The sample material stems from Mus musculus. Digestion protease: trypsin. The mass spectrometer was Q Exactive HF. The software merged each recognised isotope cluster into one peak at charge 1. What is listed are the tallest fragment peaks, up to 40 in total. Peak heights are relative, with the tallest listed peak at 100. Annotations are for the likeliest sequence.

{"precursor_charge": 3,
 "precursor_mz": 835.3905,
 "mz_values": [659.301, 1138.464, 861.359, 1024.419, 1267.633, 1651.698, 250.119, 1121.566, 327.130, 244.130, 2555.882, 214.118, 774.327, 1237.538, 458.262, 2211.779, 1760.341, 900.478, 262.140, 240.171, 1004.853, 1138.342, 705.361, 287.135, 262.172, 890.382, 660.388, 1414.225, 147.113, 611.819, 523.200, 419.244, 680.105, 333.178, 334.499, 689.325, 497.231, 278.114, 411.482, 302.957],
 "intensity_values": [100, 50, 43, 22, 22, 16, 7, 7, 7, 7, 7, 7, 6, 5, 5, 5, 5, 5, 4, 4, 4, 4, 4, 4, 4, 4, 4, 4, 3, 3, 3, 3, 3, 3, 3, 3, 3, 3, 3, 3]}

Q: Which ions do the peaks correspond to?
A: 147.113 [y(1)], 214.118 [int VN], 244.130 [b(2)], 250.119 [int NY-CO], 262.140 [y(2)], 278.114 [int NY], 287.135 [int TGQ], 327.130 [int DPN], 333.178 [y(3)], 458.262 [b(4)], 659.301 [y(6)], 774.327 [y(7)], 861.359 [y(8)], 900.478 [b(9)], 1024.419 [y(9)], 1138.464 [y(10)], 1237.538 [y(11)], 1267.633 [b(12)]

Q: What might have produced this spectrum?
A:
* DKITGQSLGYGFVNYSDPNDADK: 99%